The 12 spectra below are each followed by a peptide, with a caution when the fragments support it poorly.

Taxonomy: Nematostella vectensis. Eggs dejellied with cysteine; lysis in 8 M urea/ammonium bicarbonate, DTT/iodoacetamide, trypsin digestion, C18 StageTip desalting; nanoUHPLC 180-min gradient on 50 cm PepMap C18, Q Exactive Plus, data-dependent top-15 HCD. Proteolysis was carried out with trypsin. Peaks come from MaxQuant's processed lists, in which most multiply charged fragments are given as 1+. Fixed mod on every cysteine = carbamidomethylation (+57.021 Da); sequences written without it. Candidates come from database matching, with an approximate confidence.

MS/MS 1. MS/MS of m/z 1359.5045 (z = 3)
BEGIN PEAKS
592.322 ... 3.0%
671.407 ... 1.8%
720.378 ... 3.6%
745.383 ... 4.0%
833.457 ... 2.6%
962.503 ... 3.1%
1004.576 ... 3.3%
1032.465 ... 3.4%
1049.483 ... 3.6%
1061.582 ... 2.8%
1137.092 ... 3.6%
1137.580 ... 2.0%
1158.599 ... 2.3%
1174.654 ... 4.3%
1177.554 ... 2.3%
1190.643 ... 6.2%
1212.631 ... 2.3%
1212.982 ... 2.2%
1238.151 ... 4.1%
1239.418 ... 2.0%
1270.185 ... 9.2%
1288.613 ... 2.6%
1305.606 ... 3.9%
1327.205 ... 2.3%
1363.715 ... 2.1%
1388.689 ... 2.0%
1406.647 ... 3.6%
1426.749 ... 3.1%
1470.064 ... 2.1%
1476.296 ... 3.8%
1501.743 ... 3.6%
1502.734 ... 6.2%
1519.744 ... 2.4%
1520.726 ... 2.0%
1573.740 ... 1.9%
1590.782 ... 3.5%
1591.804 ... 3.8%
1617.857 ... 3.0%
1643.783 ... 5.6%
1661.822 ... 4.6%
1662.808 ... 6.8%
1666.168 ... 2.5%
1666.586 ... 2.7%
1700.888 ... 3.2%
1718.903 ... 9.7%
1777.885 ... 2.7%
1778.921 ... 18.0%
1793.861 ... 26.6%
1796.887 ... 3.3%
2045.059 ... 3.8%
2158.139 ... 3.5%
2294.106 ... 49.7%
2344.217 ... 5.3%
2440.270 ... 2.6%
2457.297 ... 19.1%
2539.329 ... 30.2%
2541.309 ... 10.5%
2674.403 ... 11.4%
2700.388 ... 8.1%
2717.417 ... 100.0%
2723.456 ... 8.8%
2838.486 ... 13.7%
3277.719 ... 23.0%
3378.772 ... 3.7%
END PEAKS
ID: unidentified
Neutral mass: 4075.492 Da

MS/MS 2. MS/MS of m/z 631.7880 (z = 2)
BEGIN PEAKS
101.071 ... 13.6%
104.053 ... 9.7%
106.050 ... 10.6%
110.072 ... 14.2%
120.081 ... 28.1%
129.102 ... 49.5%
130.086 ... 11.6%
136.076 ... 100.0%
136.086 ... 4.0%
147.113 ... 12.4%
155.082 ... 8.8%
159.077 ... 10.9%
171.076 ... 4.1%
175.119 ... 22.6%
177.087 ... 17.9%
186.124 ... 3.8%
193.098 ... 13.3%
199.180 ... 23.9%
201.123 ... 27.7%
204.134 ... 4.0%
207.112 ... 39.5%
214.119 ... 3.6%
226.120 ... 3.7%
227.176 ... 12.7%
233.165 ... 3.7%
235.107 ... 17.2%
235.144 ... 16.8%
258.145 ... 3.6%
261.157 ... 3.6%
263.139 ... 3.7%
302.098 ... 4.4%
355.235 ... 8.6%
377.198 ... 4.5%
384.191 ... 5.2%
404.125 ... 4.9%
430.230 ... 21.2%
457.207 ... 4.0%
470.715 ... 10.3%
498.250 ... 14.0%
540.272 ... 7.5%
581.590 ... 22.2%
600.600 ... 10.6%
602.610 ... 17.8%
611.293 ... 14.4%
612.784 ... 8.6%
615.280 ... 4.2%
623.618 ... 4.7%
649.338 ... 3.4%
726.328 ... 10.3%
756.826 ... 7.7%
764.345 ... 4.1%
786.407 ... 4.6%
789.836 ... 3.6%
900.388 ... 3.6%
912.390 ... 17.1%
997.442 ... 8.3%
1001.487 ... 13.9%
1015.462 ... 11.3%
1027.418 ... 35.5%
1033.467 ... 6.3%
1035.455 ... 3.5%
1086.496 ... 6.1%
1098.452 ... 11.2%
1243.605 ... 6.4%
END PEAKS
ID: LLQCDPSGSGAAS (medium)
Neutral mass: 1261.561 Da
Interpreted peaks: y1 = 106.05; y2 = 177.09; b2 = 227.18; b3 = 355.24; b10 = 1015.46; b11 = 1086.50; y2-H2O = 159.08; y8-H2O = 615.28; b10-H2O = 997.44; a2 = 199.18; immonium Q = 101.07

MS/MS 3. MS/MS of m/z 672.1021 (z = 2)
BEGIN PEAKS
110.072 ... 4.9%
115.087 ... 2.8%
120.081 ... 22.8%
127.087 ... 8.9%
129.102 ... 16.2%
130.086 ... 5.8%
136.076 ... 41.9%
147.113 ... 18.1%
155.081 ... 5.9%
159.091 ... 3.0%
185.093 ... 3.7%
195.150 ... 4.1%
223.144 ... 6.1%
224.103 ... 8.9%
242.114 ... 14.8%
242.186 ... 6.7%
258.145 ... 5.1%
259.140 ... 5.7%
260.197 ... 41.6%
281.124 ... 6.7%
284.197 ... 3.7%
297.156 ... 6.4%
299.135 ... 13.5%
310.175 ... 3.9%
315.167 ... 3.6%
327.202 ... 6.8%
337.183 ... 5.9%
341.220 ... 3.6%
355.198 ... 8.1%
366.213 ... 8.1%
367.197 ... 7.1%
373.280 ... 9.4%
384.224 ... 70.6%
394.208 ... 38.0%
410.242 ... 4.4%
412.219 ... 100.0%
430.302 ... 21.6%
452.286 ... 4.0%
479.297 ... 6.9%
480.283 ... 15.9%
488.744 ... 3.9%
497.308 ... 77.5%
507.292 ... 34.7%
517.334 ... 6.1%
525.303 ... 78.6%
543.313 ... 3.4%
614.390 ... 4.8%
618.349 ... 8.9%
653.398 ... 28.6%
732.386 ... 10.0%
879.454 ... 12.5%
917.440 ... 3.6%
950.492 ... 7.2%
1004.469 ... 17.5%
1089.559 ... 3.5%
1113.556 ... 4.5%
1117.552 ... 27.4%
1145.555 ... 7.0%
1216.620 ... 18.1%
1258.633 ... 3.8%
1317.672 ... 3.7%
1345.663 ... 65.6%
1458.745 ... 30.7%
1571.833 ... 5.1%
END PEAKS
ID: no reliable match
Neutral mass: 1342.190 Da

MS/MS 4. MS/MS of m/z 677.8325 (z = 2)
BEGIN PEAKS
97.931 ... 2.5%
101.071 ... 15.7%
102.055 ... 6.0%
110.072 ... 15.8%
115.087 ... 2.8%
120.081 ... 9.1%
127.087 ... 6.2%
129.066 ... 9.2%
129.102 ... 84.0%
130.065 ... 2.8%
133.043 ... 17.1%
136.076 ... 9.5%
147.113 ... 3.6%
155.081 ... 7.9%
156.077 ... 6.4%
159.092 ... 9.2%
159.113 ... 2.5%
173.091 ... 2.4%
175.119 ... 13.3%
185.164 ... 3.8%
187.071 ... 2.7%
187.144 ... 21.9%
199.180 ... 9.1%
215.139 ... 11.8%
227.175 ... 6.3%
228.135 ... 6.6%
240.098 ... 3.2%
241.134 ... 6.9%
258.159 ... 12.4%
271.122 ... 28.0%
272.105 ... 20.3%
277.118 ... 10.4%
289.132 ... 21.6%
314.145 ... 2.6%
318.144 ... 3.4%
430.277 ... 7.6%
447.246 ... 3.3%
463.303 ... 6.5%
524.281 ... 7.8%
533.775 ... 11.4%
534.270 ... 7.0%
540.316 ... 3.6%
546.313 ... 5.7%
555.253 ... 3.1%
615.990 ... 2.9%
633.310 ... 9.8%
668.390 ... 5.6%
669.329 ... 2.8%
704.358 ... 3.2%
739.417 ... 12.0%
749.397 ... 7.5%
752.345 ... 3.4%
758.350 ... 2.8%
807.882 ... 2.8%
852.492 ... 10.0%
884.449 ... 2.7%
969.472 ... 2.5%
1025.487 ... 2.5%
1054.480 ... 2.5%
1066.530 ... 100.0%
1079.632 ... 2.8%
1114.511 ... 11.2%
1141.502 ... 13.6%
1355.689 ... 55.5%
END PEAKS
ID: CKPGYFGDAIAR (medium)
Neutral mass: 1353.650 Da
Interpreted peaks: y1 = 175.12; y4 = 430.28; y7 = 749.40; y9 = 969.47; y10 = 1066.53; y10++ = 533.78; b2 = 289.13; b10++ = 555.25; b2-H2O = 271.12; b2-NH3 = 272.11; a1 = 133.04; parent-NH3++ = 669.33; int(PGY) = 318.14; immonium F = 120.08; immonium Y = 136.08

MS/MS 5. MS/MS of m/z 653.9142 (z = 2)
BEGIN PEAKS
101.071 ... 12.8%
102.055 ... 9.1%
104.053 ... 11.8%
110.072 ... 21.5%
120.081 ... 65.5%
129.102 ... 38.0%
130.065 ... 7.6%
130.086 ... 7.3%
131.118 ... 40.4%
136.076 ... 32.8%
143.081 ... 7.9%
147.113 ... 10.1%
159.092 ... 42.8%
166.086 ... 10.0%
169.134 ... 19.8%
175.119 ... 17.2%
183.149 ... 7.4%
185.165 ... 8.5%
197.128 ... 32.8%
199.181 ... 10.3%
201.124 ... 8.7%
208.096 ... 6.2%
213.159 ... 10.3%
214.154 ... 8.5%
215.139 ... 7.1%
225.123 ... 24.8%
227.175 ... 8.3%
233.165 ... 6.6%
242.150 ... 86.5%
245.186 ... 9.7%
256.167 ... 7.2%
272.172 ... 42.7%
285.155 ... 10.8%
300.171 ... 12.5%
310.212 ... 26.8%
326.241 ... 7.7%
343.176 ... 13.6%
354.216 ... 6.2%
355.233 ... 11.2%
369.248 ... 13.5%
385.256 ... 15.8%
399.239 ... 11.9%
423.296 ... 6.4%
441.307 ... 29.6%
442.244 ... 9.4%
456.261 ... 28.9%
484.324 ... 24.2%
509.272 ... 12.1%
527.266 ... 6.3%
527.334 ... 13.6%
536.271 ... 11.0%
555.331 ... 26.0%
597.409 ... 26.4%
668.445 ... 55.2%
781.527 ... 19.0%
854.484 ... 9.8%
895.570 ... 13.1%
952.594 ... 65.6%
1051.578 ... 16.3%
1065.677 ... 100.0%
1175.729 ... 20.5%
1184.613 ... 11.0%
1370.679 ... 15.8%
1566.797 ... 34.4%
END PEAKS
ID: no confident match
Neutral mass: 1305.814 Da

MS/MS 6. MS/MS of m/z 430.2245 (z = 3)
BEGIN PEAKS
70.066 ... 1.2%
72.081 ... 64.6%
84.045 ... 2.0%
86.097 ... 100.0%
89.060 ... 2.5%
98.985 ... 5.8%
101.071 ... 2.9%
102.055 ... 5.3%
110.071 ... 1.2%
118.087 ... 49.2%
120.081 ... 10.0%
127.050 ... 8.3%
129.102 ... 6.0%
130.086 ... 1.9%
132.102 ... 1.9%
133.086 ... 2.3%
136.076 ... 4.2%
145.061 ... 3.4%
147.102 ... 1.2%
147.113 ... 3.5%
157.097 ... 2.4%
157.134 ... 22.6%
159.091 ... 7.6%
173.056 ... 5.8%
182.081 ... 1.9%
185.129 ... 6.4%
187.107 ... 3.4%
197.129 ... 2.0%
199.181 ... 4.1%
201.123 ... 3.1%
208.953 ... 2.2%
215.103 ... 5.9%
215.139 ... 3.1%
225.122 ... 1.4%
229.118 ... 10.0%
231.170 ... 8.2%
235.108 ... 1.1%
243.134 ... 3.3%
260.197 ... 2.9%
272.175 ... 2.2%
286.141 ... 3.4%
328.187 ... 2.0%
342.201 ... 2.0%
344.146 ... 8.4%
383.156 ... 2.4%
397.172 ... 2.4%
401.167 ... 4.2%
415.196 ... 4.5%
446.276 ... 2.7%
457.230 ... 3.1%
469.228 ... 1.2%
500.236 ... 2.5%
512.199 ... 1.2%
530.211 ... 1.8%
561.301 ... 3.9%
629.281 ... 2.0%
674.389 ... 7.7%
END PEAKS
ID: unassigned
Neutral mass: 1287.652 Da

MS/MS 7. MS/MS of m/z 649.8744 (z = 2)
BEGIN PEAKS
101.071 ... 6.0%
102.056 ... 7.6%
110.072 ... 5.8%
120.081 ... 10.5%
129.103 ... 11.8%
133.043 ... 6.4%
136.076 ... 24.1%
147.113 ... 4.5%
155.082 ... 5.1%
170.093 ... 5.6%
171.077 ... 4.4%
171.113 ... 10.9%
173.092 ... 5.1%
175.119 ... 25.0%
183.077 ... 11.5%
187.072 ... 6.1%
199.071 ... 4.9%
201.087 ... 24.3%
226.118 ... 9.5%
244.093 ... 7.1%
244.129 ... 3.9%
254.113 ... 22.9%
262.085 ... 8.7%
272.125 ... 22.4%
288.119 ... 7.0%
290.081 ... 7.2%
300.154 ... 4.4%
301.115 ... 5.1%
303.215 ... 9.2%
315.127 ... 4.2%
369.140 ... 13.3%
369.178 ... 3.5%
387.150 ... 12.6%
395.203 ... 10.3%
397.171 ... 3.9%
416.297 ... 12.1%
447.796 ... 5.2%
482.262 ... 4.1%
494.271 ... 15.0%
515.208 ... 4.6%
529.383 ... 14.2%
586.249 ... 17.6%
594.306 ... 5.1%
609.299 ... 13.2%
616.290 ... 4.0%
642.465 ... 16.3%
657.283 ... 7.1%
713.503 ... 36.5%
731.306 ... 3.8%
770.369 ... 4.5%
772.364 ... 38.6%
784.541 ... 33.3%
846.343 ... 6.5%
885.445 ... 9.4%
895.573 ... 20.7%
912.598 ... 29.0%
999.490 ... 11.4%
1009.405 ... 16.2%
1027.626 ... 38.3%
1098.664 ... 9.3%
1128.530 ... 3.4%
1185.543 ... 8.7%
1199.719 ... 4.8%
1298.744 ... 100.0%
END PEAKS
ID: LCHVM[Oxidation]LLLKR (medium)
Neutral mass: 1297.734 Da
Interpreted peaks: y1 = 175.12; y2 = 303.22; y3 = 416.30; y4 = 529.38; y5 = 642.47; b5 = 657.28; b6 = 770.37; parent = 1298.74; immonium H = 110.07; immonium C(cam) = 133.04

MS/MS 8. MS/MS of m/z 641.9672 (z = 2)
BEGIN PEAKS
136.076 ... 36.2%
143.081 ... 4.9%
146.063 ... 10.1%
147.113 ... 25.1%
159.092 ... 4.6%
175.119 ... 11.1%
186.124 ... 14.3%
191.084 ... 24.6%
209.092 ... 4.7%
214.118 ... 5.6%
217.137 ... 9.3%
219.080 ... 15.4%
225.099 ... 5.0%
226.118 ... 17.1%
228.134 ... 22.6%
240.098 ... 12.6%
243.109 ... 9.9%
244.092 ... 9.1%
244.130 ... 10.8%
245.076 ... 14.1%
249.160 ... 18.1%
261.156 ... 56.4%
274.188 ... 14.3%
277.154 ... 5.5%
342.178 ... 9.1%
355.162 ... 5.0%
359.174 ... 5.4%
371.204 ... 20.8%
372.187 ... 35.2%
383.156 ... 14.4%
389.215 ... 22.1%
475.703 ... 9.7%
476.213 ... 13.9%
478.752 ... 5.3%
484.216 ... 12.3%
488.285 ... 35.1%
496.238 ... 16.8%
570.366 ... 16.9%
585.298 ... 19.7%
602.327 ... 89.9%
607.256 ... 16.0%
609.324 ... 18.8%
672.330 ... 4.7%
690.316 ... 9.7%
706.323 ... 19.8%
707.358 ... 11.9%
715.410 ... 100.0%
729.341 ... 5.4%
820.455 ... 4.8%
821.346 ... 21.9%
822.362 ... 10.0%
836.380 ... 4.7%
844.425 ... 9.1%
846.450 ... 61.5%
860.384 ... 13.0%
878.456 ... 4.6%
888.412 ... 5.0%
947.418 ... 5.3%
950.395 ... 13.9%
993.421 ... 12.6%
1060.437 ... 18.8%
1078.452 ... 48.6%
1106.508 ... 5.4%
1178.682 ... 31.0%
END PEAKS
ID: no peptide assigned
Neutral mass: 1281.920 Da

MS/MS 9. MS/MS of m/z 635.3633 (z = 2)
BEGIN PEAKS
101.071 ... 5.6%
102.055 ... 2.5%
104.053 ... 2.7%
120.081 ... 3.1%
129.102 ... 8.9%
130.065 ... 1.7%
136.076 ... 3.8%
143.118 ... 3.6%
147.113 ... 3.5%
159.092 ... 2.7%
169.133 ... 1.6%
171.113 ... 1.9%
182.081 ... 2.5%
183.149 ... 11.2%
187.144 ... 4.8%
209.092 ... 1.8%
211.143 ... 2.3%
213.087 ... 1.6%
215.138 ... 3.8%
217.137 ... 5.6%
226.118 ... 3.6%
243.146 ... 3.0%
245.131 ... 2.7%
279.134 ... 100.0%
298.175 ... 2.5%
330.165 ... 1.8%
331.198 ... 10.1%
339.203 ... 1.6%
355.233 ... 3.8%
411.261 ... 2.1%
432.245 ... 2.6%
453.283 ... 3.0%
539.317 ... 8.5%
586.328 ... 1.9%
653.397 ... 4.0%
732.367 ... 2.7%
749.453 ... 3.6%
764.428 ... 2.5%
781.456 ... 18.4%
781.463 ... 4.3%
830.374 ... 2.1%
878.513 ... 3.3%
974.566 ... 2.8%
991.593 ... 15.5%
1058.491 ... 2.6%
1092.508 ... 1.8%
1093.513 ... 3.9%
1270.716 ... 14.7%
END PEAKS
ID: IPQPQLSYPVK (very low)
Neutral mass: 1268.712 Da
Interpreted peaks: y1 = 147.11; b2 = 211.14; b3 = 339.20; b7 = 764.43; y1-H2O = 129.10; a2 = 183.15; immonium Q = 101.07; immonium Y = 136.08

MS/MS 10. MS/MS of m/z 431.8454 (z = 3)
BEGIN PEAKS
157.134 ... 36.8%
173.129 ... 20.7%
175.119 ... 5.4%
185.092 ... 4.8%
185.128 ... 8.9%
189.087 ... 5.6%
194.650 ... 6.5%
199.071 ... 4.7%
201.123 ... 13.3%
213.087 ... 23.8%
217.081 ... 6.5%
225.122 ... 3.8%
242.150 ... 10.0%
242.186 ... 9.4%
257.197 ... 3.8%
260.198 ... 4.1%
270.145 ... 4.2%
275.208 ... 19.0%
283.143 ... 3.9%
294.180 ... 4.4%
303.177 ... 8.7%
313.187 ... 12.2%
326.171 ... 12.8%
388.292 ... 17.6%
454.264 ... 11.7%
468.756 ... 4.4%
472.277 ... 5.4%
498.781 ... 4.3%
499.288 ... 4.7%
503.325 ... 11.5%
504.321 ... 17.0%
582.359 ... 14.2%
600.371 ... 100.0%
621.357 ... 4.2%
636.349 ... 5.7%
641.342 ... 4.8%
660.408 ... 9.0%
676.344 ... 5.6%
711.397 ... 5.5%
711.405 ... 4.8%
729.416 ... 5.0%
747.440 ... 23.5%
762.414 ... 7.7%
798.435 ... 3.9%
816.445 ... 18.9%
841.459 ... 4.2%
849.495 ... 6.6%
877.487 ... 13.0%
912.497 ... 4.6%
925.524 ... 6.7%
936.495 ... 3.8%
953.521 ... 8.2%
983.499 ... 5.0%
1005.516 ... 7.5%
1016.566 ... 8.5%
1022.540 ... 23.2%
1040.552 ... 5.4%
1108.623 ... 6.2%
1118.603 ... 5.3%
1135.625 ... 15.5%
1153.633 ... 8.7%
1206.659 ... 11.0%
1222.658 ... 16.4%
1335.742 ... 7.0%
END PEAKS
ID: none found
Neutral mass: 1292.514 Da

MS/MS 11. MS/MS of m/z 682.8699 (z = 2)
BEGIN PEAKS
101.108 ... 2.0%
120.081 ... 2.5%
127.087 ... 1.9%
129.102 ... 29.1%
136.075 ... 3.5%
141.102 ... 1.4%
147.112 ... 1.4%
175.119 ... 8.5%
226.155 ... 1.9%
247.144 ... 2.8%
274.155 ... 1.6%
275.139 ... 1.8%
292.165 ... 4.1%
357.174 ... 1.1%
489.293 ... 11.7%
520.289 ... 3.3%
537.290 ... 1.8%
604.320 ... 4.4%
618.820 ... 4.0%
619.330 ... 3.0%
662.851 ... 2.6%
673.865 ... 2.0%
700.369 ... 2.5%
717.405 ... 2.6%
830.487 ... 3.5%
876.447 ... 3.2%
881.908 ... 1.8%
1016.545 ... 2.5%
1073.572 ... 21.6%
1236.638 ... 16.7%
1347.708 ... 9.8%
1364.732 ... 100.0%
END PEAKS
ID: KYGGELIDWKR (high)
From protein: Lysozyme (NEMVEDRAFT_v1g242983, A7S5E7)
Protein positions: 80-90
Neutral mass: 1363.725 Da
Residues the ladder does not order: G4-E5, W9-K10
Interpreted peaks: y1 = 175.12; y3 = 489.29; y4 = 604.32; y5 = 717.41; y6 = 830.49; y8 = 1016.55; y9 = 1073.57; y9++ = 537.29; y10 = 1236.64; y10++ = 618.82; b2 = 292.17; b8 = 876.45; b2-H2O = 274.16; b2-NH3 = 275.14; a1 = 101.11; parent-H2O++ = 673.87; parent = 1364.73; int(GGEL) = 357.17; immonium Y = 136.08

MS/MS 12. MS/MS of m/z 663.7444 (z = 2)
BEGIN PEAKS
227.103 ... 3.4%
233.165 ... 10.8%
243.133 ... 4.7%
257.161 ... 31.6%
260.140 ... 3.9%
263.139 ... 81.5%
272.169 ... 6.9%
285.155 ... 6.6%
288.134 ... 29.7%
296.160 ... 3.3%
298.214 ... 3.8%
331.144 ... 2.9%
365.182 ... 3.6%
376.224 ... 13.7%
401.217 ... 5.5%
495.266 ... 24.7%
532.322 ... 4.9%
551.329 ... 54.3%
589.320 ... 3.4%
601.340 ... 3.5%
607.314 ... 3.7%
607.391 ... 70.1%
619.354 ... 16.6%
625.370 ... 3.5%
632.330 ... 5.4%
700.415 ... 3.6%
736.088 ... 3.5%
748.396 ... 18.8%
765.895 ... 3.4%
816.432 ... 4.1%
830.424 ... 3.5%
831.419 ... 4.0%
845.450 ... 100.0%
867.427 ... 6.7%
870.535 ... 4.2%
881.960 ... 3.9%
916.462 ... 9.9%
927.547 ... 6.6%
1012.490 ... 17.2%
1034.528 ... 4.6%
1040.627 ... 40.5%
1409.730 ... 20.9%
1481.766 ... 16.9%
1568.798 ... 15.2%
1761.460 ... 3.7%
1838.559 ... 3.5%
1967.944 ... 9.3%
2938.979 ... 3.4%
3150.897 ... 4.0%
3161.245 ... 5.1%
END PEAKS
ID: no confident match
Neutral mass: 1325.474 Da